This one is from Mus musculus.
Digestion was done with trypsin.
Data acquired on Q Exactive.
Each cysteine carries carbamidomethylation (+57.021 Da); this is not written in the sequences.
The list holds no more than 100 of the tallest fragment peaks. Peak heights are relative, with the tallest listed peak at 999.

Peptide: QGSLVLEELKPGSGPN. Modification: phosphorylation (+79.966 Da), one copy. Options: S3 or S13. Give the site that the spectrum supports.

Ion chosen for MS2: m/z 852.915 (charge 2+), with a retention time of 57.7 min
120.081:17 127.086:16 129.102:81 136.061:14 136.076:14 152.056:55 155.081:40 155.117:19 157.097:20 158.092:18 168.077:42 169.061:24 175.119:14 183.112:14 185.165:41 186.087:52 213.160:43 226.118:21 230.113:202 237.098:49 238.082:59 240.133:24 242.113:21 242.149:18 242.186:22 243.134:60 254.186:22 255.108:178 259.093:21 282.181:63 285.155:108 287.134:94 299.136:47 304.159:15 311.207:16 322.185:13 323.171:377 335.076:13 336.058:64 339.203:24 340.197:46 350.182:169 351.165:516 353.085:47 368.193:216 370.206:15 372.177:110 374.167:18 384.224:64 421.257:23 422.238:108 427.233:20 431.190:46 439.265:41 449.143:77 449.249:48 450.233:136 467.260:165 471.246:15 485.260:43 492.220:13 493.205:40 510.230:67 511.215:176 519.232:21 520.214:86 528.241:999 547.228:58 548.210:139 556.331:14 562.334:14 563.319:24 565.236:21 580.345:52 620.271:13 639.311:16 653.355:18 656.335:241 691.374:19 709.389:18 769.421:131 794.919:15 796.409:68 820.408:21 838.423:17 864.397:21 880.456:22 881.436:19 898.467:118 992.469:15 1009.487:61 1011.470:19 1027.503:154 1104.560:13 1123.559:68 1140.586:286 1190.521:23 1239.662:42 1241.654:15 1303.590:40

Agreement with y6 at 528.241, y7 at 656.335 and y11 at 1140.586 is found for S3 but not for S13. Site = S3; peptide = QGS[Phospho]LVLEELKPGSGPN.

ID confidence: almost certain, 99%
Identified fragments: 230.11 [y2], 287.13 [y3], 374.17 [y4], 431.19 [y5], 528.24 [y6], 656.34 [y7], 769.42 [y8], 898.47 [y9], 1027.50 [y10], 1140.59 [y11], 1239.66 [y12], 186.09 [b2], 353.09 [b3], 565.24 [b5], 510.23 [y6-H2O], 511.22 [y6-NH3], 639.31 [y7-NH3], 880.46 [y9-H2O], 881.44 [y9-NH3], 1009.49 [y10-H2O], 1123.56 [y11-NH3], 168.08 [b2-H2O], 169.06 [b2-NH3], 255.11 [b3-H3PO4], 335.08 [b3-H2O], 336.06 [b3-NH3], 368.19 [b4-H3PO4], 449.14 [b4-NH3], 467.26 [b5-H3PO4], 547.23 [b5-H2O], 548.21 [b5-NH3], 580.35 [b6-H3PO4], 709.39 [b7-H3PO4], 838.42 [b8-H3PO4], 158.09 [a2], 127.09 [internal-PG-CO], 155.08 [internal-PG], 185.17 [internal-LV-CO], 213.16 [internal-LV], 242.11 [internal-PGS], 242.19 [internal-LK], 243.13 [internal-LE], 259.09 [internal-EE], 299.14 [internal-PGSG], 370.21 [internal-KPGS], 372.18 [internal-LEE], 471.25 [internal-VLEE], 485.26 [internal-LEEL]